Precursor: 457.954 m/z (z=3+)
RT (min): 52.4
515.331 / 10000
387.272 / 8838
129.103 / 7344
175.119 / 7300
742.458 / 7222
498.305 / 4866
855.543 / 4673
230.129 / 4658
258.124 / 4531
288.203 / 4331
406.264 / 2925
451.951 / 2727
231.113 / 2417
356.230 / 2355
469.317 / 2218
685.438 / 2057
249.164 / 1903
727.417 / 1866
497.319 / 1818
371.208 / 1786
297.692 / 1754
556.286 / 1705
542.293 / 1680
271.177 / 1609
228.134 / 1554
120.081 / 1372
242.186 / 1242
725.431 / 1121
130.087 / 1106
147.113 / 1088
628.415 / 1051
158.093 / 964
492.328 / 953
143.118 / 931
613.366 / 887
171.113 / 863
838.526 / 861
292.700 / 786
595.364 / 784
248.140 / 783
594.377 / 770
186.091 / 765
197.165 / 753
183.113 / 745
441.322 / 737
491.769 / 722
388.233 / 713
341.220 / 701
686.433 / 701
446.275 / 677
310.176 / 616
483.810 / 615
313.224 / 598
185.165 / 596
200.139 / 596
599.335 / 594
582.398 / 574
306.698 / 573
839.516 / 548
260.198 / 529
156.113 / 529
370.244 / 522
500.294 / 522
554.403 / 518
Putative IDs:
- QFLKLGGLQVLR: 0.99
PTMs: none; Elemental formula: C64H110N18O15; Theoretical neutral mass: 1370.8398 Da; Cleavages seen: 8 of 11; Protein match: Nucleotide exchange factor SIL1 (SIL1, Q9H173); Position in protein: 306-317; Measured neutral mass: 1370.840 Da
Matched peaks: 120.081 = imm. F, 143.118 = int LG-CO, 158.093 = y1-NH3, 171.113 = int LG, 175.119 = y1, 200.139 = int QV-CO, 228.134 = int QV, 242.186 = int LK, 248.140 = a2, 258.124 = b2-H2O, 271.177 = y2-NH3, 288.203 = y2, 306.698 = b5-H2O(2+), 341.220 = int LQV, 356.230 = int KLGG, 370.244 = y3-NH3, 371.208 = b3-H2O, 387.272 = y3, 451.951 = prec-H2O(3+), 483.810 = y9-NH3(2+), 497.319 = y4-H2O, 498.305 = y4-NH3, 515.331 = y4, 613.366 = b5-NH3, 628.415 = y5, 685.438 = y6, 686.433 = prec(2+), 725.431 = y7-NH3, 727.417 = b7-NH3, 742.458 = y7, 839.516 = b8-H2O, 855.543 = y8

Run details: Sample from Homo sapiens. Digestion was done with trypsin. The method of fragmentation was HCD.